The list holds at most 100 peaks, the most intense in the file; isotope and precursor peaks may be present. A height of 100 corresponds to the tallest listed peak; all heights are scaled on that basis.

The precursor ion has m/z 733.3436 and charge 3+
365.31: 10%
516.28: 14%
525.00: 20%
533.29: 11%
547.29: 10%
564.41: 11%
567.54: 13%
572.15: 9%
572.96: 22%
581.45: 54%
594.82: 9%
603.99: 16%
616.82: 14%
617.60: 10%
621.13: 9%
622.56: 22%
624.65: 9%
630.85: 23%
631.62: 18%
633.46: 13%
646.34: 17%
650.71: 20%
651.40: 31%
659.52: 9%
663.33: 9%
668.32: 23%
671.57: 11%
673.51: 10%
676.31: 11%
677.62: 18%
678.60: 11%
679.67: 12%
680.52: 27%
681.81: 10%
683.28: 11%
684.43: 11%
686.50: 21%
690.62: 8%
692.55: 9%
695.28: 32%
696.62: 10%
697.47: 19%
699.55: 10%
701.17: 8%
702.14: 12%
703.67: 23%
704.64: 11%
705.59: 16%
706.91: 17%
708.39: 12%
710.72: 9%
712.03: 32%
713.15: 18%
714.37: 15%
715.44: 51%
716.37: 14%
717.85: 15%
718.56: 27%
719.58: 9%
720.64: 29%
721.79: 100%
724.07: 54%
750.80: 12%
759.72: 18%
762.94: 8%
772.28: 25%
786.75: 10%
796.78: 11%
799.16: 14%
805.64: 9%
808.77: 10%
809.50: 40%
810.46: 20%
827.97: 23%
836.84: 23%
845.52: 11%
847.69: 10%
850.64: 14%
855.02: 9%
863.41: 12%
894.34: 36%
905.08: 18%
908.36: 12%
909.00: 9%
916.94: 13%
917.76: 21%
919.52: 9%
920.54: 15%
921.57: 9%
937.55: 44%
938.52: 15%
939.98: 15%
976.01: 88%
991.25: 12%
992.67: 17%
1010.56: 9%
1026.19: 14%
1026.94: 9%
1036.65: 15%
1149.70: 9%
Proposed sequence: C(cam)SYDEHAK(cm)LVQEVTDFAK
Posterior probability: 75%
Alternatives: -
Measured neutral mass: 2197.009 Da
Annotation: 365.31 y3, 581.45 y5, 651.40 y16+++, 680.52 y6, 695.28 b11++, 809.50 y7, 810.46 y7 13C, 863.41 b7, 894.34 y15++, 917.76 b15++, 937.55 y8, 938.52 y8 13C, 976.01 y16++, 991.25 b16++, 1036.65 y9, 1149.70 y10

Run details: Organism: Mus musculus. Proteomic study of mouse soleus muscle under altered gravity (spaceflight, hypergravity and hindlimb unloading) to find gravity-responsive proteins linked to muscle and bone loss. Muscles from male C57BL/6J mice were analysed against matched controls, and soluble and insoluble protein fractions appear to have been measured separately. Proteolytic enzyme: trypsin. For these measurements the instrument was LTQ Orbitrap Elite and fragmentation was done by CID. Fragment m/z values are accurate only to about 0.5.